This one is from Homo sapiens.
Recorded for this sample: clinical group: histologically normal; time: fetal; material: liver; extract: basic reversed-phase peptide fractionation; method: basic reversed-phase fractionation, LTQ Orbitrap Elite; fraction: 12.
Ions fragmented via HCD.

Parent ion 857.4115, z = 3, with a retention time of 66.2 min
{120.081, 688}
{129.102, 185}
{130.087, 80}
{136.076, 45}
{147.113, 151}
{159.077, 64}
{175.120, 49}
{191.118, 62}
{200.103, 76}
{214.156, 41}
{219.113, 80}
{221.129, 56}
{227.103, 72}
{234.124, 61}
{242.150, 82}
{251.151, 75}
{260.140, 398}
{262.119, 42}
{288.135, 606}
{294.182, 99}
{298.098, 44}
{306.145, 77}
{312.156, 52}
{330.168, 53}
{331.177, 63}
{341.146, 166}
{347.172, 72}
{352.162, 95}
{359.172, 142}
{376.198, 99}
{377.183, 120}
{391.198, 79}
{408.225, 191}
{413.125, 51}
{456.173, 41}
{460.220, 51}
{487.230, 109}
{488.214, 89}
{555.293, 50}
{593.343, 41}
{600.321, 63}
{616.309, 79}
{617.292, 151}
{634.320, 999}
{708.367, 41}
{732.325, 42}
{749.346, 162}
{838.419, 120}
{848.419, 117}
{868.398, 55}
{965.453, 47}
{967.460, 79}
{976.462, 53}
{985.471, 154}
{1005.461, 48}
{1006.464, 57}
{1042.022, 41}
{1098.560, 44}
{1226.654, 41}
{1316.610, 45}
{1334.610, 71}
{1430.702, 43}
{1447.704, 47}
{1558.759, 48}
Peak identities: immonium F at 120.08, y(1)-H2O at 129.10, y(1)-NH3 at 130.09, y(1) at 147.11, FA-CO internal at 191.12, AQ internal at 200.10, QL-CO internal at 214.16, FA internal at 219.11, PE internal at 227.10, NF-CO internal at 234.12, QL internal at 242.15, LH internal at 251.15, NF internal at 262.12, y(2) at 294.18, HC(cam) internal at 298.10, VDP internal at 312.16, LSE internal at 330.17, PEN internal at 341.15, FAQ internal at 347.17, HVD internal at 352.16, y(3)-NH3 at 391.20, y(3) at 408.23, HC(cam)D internal at 413.13, DPEN internal at 456.17, PENF internal at 488.21, y(5)-H2O at 616.31, y(5)-NH3 at 617.29, y(5) at 634.32, y(6)-NH3 at 732.33, y(6) at 749.35, y(7) at 848.42, y(8)-H2O at 967.46, y(8) at 985.47, y(9) at 1098.56, y(10) at 1226.65
Putative peptide: (ac)-TFAQLSELHC(cam)DKLHVDPENFK, very likely
Elemental formula: C114H172N30O36S; Mass error: -5.6 ppm; Matched intensity: 63%